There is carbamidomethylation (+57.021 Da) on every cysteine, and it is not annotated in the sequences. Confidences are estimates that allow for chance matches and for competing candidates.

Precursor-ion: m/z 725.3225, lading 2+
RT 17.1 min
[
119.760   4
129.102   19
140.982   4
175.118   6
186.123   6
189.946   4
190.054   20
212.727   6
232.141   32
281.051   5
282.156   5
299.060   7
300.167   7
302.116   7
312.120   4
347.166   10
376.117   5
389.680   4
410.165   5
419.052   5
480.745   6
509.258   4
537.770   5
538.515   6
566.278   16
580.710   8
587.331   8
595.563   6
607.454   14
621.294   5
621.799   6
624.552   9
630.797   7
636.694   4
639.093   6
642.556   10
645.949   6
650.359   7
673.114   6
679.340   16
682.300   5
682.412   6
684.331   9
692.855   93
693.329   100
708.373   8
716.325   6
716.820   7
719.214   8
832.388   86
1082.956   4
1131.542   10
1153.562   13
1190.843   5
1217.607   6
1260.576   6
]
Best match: (ac)-M(ox)EGGGKPNSASNSR
Match confidence: 0.99
PTMs: acetylation on the N-terminus and oxidation on M1
Cleavages seen: 8 of 13
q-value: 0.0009
Source protein: Potassium/sodium hyperpolarization-activated cyclic nucleotide-gated channel 1 (Hcn1, O88704)
Residues: 1-14
Observed mass: 1448.630 Da
Fragment annotation:
y1 175.118
b1 190.054
internal GGGK 300.167
b3-CH4SO 312.120
b3 376.117
y9++ 480.745
y10++ 509.258
y11++ 537.770
y12++ 566.278
y6 621.294
y13-H2O++ 621.799
y13++ 630.797
precursor-H2O++ 716.325
precursor-NH3++ 716.820
y8 832.388
y12 1131.542
y13 1260.576

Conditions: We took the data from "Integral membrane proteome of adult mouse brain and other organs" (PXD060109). Organism: Mus musculus. The sample: genotype: wild type; material: forebrain; extract: integral membrane fraction (carbonate-extracted); time: adult. Protease for the digest: trypsin.